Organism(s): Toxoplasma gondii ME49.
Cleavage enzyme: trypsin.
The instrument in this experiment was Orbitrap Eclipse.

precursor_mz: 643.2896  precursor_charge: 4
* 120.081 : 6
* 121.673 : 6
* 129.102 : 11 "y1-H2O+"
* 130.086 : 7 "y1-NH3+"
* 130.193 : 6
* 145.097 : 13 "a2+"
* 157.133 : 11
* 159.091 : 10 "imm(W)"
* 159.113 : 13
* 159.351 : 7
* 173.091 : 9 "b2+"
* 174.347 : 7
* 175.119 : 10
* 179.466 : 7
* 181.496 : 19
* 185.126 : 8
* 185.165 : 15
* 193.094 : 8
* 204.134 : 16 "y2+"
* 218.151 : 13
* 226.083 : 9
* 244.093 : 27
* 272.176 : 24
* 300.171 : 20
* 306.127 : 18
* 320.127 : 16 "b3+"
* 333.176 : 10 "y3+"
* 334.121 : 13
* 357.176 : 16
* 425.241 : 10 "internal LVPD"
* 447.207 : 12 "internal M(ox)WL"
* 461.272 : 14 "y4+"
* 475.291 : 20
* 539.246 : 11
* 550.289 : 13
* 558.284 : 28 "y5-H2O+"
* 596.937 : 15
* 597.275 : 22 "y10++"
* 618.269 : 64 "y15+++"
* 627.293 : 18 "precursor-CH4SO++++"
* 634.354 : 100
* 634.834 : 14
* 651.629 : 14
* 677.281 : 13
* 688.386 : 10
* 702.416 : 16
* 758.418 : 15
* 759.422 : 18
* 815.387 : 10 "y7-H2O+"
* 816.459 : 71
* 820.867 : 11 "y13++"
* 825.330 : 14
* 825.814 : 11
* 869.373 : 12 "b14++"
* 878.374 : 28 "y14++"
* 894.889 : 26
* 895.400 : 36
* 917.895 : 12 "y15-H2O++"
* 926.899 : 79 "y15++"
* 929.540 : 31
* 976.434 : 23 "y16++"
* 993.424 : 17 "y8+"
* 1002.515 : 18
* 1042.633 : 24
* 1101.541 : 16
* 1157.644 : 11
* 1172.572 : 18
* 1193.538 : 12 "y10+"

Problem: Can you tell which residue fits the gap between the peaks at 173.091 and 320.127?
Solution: Gap: 147.036 | Match: methionine (M) with oxidation | Residue mass: 147.035

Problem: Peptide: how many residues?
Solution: Peptide length = 21 residues.

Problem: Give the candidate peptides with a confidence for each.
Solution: TAM(ox)WLVPDM(ox)YHSLC(cam)QEDKEGK
Assignment confidence: very strong, 99%
Probably co-isolated: QDLINNLGTVAK/2 at m/z 643.36, with y2+ 218.151, b2+ 244.093, b3+ 357.176, y7+ 702.416, y8+ 816.459, y9+ 929.540, y11+ 1157.644